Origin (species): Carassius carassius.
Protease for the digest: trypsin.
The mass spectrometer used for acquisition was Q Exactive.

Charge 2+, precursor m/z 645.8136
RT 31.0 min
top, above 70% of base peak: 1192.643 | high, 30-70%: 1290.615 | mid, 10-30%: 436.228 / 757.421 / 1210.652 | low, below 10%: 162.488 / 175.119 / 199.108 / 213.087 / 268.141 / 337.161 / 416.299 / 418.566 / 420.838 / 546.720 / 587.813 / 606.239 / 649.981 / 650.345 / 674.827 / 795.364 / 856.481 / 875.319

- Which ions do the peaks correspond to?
  y(1) +R 175.12; y(3) +LK 416.30; y(6) +PED 757.42; y(7) +V 856.48; b(2) +[Gln->pyro-Glu]-QR 268.14; b(7) 875.32; b(3)-98 337.16; b(4)-98 436.23; parent 1290.62

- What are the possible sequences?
  * [Gln->pyro-Glu]-QRS[Phospho]VPEDLKR - 99%

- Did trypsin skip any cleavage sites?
  Yes; the enzyme missed 2, after R2 and K9.

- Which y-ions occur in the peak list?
  y1, y3, y6 and y7.

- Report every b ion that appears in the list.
  b2 and b7.

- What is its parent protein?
  EH domain-binding protein 1-like isoform X1 (LOC113117478, A0A6P6R9X4, Carassius auratus), residues 193 to 202.